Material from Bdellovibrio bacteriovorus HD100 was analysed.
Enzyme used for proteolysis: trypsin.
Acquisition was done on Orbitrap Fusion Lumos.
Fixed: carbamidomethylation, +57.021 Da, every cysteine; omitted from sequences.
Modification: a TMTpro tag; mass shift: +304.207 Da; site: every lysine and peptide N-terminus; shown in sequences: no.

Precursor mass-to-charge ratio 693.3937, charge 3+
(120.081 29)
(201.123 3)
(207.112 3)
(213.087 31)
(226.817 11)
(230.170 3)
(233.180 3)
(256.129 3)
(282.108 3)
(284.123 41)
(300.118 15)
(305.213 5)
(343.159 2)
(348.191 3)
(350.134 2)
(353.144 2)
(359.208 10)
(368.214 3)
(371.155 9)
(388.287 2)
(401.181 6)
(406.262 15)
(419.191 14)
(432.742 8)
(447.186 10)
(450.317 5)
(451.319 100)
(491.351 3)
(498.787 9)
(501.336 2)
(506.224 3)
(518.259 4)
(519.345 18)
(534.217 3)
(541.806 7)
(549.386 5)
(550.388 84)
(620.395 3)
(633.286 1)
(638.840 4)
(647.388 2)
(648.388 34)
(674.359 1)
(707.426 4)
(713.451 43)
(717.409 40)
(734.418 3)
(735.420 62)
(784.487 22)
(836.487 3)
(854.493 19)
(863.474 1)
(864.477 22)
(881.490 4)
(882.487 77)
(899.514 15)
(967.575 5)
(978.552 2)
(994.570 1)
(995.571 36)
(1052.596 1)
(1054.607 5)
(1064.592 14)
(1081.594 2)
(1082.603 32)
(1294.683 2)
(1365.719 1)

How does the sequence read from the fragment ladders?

Since the precursor at m/z 693.3937 has charge 3+, its neutral mass is 2077.159 Da.

Beginning at water plus a proton (19.018), read the y ions from the C-terminus:
y1 451.319: +432.301 = K(+304.21)
y2 550.388: +99.069 = V
y3 713.451: +163.063 = Y
y4 784.487: +71.036 = A
y5 899.514: +115.027 = D
Step from the last y ion to MH+: 1178.65 = residues not identified by this step

Starting from a proton (1.007), the b series reads from the N-terminus:
b1 406.262: +405.255 = T with the terminal +304.21
b2 519.345: +113.083 = L/I
b3 648.388: +129.043 = E
b4 735.420: +87.032 = S
b5 882.487: +147.067 = F
b6 995.571: +113.084 = L/I
b7 1082.603: +87.032 = S
b9 1294.683: +212.080 = maybe D + P; order not shown
b10 1365.719: +71.036 = A
From the final b ion to the full peptide (MH+, water subtracted): 694.44 = residues not identified by this step

b 1082.603 plus y 899.514 differs from the neutral mass plus two protons by 97.06 = P

Match = TIESFLSPDAYVK, mass (calc.) = 2077.159 Da. The ladders do not distinguish L from I.

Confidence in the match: 99%
What each peak is: 120.081: immonium F, 201.123: int. LS, 213.087: int. PD, 282.108: int. SPD-H2O, 284.123: int. PDA, 300.118: int. SPD, 305.213: tag ion, 348.191: int. SFL, 350.134: int. DAY, 371.155: int. SPDA, 406.262: b_1, 447.186: int. PDAY, 451.319: y_1, 491.351: a_2, 498.787: y_6++, 501.336: b_2-H2O, 519.345: b_2, 550.388: y_2, 620.395: a_3, 648.388: b_3, 707.426: a_4, 713.451: y_3, 717.409: b_4-H2O, 735.420: b_4, 784.487: y_4, 854.493: a_5, 864.477: b_5-H2O, 882.487: b_5, 899.514: y_5, 967.575: a_6, 978.552: y_6-H2O, 995.571: b_6, 1054.607: a_7, 1064.592: b_7-H2O, 1082.603: b_7, 1294.683: b_9, 1365.719: b_10